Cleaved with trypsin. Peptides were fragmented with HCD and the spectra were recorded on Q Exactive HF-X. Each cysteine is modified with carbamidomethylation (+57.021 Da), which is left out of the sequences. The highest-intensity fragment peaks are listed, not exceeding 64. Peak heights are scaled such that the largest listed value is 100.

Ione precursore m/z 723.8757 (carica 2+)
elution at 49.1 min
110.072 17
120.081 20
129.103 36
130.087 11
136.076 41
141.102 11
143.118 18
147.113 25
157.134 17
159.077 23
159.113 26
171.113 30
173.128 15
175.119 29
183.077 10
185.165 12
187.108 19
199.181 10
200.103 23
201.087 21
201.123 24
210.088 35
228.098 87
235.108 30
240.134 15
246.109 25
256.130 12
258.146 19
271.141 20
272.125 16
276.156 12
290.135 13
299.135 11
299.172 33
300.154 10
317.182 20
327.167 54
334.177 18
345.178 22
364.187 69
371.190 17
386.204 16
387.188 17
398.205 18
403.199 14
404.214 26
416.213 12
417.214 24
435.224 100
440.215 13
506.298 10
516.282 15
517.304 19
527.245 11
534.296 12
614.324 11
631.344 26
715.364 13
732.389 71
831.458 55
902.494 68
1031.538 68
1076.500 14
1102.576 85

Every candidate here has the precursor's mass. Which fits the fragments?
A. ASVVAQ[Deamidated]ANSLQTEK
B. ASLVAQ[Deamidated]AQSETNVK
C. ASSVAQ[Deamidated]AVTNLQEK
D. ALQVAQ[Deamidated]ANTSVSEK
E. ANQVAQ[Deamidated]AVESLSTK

C
The b and y ions that match come to 4 for A, 4 for B, 15 for C, 2 for D and 2 for E.

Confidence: 0.99
Annotation: 129.103 = y1-H2O | 130.087 = y1-NH3 | 143.118 = int(VA-CO) | 147.113 = y1 | 159.077 = b2 | 159.113 = int(SV-CO) | 171.113 = int(VA) | 173.128 = int(VT-CO) | 187.108 = int(SV) | 201.087 = int(AQ[Deamidated]) | 201.123 = int(VT) | 228.098 = b3-H2O | 246.109 = b3 | 258.146 = y2-H2O | 272.125 = int(AQ[Deamidated]A) | 276.156 = y2 | 300.154 = int(VAQ[Deamidated]) | 317.182 = a4 | 327.167 = b4-H2O | 345.178 = b4 | 386.204 = y3-H2O | 387.188 = y3-NH3 | 398.205 = b5-H2O | 404.214 = y3 | 416.213 = b5 | 517.304 = y4 | 527.245 = b6-H2O | 631.344 = y5 | 715.364 = b8 | 732.389 = y6 | 831.458 = y7 | 902.494 = y8 | 1031.538 = y9 | 1102.576 = y10